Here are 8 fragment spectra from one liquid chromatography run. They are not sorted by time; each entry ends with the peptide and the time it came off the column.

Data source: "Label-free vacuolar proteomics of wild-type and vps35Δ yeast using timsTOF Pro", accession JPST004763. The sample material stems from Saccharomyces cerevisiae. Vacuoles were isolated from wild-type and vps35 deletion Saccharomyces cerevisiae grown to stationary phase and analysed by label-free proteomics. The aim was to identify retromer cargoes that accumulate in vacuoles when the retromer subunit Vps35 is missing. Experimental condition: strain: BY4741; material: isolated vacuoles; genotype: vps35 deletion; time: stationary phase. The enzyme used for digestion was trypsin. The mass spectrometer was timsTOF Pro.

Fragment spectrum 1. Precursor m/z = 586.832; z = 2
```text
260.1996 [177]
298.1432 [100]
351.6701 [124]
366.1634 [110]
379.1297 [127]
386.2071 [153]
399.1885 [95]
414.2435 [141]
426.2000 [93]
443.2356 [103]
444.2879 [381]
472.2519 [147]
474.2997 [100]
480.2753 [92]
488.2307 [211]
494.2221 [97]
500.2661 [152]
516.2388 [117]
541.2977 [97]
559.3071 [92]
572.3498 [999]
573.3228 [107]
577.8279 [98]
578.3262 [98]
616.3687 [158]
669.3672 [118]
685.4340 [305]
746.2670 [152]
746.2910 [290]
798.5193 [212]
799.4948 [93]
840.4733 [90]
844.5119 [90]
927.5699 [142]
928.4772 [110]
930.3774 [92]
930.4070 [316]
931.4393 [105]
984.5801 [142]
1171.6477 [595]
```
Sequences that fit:
- TSGELLQGIVR (99%)
Ion assignments: {"y4": 444.2879, "y5": 572.3498, "y6": 685.4340, "y7": 798.5193, "y8": 927.5699, "y9": 984.5801, "b5": 488.2307, "parent-H2O++": 577.8279, "parent-NH3++": 578.3262}
Elution time: 17.4 minutes

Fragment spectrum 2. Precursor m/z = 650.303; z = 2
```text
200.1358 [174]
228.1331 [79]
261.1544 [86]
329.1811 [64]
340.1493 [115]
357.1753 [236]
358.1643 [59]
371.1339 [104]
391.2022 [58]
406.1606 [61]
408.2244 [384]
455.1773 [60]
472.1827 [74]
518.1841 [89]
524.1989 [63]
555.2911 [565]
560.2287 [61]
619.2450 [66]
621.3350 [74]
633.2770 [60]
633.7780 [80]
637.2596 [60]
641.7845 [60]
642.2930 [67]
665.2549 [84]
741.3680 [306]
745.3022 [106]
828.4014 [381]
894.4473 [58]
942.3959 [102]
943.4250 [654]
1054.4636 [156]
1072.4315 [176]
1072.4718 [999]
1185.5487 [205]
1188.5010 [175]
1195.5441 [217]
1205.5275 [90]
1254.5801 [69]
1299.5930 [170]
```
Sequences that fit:
- NLEDSWFFNK (99%)
Ion assignments: {"y2": 261.1544, "y3": 408.2244, "y4": 555.2911, "y5": 741.3680, "y6": 828.4014, "y7": 943.4250, "y8": 1072.4718, "y9": 1185.5487, "b2": 228.1331, "b3": 357.1753, "b6": 745.3022, "y8-H2O": 1054.4636, "b3-NH3": 340.1493, "b4-NH3": 455.1773, "a2": 200.1358, "a3": 329.1811, "parent-NH3++": 641.7845, "parent": 1299.5930, "int(EDSW)": 518.1841}
Elution time: 20.7 minutes

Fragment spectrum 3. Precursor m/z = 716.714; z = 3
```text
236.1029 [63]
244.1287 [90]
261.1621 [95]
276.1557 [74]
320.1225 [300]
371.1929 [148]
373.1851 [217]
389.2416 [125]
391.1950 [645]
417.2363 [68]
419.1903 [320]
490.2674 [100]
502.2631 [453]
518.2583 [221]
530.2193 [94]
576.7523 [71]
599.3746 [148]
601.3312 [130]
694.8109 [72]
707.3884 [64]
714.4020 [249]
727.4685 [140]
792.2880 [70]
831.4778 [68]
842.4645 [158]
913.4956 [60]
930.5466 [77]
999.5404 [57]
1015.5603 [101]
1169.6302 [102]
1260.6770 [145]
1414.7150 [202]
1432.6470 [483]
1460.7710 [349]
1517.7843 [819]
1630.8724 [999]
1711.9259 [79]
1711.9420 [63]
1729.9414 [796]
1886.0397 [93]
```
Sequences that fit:
- FDGVVIGSNGDVNFKPILEK (99%)
Ion assignments: {"y2": 276.1557, "y3": 389.2416, "y5": 599.3746, "y6": 727.4685, "y13": 1460.7710, "y14": 1517.7843, "y15": 1630.8724, "y16": 1729.9414, "y18": 1886.0397, "b3": 320.1225, "b4": 419.1903, "b5": 518.2583, "y16-H2O": 1711.9420, "a4": 391.1950, "a5": 490.2674, "int(DGVV)": 371.1929}
Elution time: 19.9 minutes

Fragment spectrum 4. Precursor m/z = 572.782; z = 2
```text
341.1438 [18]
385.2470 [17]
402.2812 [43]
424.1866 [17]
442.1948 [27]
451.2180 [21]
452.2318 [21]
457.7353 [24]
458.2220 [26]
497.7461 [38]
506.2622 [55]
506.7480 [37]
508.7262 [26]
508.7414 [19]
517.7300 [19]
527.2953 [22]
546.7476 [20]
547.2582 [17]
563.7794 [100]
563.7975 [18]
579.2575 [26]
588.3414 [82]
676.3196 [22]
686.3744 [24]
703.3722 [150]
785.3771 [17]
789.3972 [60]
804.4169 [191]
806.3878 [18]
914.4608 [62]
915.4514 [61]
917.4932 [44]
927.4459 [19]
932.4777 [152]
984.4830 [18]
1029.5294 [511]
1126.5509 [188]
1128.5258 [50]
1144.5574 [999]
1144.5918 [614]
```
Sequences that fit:
- DPQTDADRVK (99%)
Ion assignments: {"y3": 402.2812, "y5": 588.3414, "y6": 703.3722, "y7": 804.4169, "y8": 932.4777, "y9": 1029.5294, "b3": 341.1438, "b4": 442.1948, "y8-H2O": 914.4608, "y8-NH3": 915.4514, "y8-H2O++": 457.7353, "y9-H2O++": 506.2622, "b4-H2O": 424.1866, "parent-H2O++": 563.7794, "parent": 1144.5574}
Elution time: 6.7 minutes

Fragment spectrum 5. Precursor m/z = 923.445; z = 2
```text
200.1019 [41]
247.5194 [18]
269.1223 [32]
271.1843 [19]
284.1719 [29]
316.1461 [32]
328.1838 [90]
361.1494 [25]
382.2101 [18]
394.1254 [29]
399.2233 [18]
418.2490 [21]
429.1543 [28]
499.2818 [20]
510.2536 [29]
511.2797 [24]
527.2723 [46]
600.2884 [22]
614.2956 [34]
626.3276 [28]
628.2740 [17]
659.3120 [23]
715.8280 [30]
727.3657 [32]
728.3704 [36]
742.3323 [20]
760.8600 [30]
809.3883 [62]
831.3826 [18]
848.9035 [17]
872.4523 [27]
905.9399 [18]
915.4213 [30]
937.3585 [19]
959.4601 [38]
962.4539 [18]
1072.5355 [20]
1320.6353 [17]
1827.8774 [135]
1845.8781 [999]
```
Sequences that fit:
- EVVAQSC(+57.02)ITMTDLNHK (99%)
Ion assignments: {"y2": 284.1719, "y5": 626.3276, "y6": 727.3657, "y8": 959.4601, "y9": 1072.5355, "y14++": 809.3883, "b3": 328.1838, "b4": 399.2233, "b5": 527.2723, "y12-NH3++": 715.8280, "b5-NH3": 510.2536, "parent": 1845.8781}
Elution time: 13.8 minutes

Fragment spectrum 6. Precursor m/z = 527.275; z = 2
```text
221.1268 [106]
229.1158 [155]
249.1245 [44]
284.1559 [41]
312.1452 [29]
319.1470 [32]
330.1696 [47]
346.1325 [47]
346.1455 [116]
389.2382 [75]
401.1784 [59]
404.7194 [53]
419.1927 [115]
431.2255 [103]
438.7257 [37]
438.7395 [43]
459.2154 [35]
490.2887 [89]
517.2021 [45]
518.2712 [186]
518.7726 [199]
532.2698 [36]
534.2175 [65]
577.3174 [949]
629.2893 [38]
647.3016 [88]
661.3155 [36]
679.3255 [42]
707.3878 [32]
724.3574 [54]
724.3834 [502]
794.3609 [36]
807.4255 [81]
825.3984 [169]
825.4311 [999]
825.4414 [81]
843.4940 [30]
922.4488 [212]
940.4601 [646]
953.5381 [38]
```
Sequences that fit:
- LDTFSTLEK (99%)
Ion assignments: {"y3": 389.2382, "y4": 490.2887, "y5": 577.3174, "y6": 724.3834, "y7": 825.4311, "y8": 940.4601, "b2": 229.1158, "b3": 330.1696, "y7-H2O": 807.4255, "y8-H2O": 922.4488, "b4-H2O": 459.2154, "b6-H2O": 647.3016, "parent-H2O++": 518.2712, "int(TF-CO)": 221.1268, "int(TF)": 249.1245, "parent-H2O++ isotope": 518.7726}
Elution time: 14.5 minutes

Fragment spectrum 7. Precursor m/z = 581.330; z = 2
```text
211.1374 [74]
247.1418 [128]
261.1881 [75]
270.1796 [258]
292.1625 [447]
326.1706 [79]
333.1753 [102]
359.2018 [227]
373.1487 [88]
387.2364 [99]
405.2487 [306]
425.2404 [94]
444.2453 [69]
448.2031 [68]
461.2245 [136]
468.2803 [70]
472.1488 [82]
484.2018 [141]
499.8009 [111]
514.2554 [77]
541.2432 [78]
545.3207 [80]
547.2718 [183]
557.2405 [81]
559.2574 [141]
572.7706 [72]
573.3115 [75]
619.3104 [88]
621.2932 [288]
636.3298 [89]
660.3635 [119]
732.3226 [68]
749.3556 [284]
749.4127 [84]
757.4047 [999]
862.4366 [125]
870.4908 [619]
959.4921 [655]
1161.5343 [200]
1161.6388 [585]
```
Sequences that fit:
- YKLPIVDADK (99%)
Ion assignments: {"y3": 333.1753, "y4": 448.2031, "y5": 547.2718, "y6": 660.3635, "y7": 757.4047, "y8": 870.4908, "y9++": 499.8009, "b2": 292.1625, "b3": 405.2487, "b3-H2O": 387.2364, "int(PIVD)": 425.2404}
Elution time: 14.8 minutes

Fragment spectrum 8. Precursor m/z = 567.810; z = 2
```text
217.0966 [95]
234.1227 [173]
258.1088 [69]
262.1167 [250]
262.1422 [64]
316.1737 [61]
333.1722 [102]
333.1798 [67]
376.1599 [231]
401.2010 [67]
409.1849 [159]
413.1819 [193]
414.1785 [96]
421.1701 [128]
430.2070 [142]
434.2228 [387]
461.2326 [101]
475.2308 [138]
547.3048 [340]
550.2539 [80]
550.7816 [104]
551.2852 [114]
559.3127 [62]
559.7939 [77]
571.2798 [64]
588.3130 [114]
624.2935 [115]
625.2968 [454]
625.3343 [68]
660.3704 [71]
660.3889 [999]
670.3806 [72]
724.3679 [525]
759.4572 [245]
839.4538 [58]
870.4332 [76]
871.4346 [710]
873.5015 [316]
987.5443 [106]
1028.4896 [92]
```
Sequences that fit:
- FNNVLLTADK (99%)
Ion assignments: {"y2": 262.1422, "y3": 333.1798, "y4": 434.2228, "y5": 547.3048, "y6": 660.3889, "y7": 759.4572, "y8": 873.5015, "y9": 987.5443, "b2": 262.1167, "b3": 376.1599, "b4": 475.2308, "b5": 588.3130, "b5-NH3": 571.2798, "a2": 234.1227, "int(LTAD)": 401.2010}
Elution time: 15.8 minutes